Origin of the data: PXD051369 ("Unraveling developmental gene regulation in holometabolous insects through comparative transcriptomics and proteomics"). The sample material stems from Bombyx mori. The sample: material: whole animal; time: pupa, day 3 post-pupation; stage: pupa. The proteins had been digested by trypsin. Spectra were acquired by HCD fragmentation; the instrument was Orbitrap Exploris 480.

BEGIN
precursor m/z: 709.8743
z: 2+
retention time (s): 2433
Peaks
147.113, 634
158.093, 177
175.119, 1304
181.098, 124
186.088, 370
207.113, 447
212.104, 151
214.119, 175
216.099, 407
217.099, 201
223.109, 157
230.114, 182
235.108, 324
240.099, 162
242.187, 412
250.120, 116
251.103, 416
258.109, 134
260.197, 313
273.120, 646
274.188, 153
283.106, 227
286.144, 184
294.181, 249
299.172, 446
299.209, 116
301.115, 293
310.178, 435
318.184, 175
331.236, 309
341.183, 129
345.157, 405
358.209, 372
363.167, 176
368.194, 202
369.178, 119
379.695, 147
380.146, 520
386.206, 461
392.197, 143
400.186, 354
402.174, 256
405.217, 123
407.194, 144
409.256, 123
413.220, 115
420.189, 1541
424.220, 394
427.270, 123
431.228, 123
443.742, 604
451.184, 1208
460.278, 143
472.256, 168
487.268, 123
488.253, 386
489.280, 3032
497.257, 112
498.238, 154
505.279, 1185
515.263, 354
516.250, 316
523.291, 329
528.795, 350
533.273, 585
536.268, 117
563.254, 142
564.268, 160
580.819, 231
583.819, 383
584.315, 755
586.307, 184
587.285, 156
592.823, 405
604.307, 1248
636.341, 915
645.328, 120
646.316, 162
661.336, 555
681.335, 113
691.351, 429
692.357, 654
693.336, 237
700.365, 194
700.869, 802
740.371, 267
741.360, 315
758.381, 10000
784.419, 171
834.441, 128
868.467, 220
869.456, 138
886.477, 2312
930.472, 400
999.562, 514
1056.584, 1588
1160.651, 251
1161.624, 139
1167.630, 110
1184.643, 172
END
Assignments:
175.12: y1
274.19: y2
489.28: y4
604.31: y5
758.38: y7
379.70: y7 2+
886.48: y8
443.74: y8 2+
999.56: y9
1056.58: y10
528.80: y10 2+
1184.64: y11
592.82: y11 2+
636.34: y12 2+
235.11: b2
363.17: b3
420.19: b4
533.27: b5
930.47: b9
158.09: y1-NH3
358.21: y3-NH3
472.26: y4-NH3
587.29: y5-NH3
740.37: y7-H2O
741.36: y7-NH3
868.47: y8-H2O
869.46: y8-NH3
583.82: y11-H2O 2+
584.32: y11-NH3 2+
217.10: b2-H2O
345.16: b3-H2O
402.17: b4-H2O
515.26: b5-H2O
516.25: b5-NH3
207.11: a2
392.20: a4
505.28: a5
700.87: precursor-H2O 2+
186.09: int QG
216.10: int SQ
242.19: int LK
273.12: int SQG
299.17: int QGL
299.21: int GLK
386.21: int SQGL
427.27: int QGLK
Match: FSQGLKPGN[Deamidated]NTVR, probability 99%
Modifications: deamidation on N9 | Formula: C61H99N19O20 | Precursor mass error: +1.9 ppm | Matched intensity: 73% | Bond coverage: 10 of 12 | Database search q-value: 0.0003 | From protein: tyrosinase (A0A8R2R5Q3) | Organism: Bombyx mori | Observed mass: 1417.734 Da | Stretches of unproven order: P7-G8, N10-T11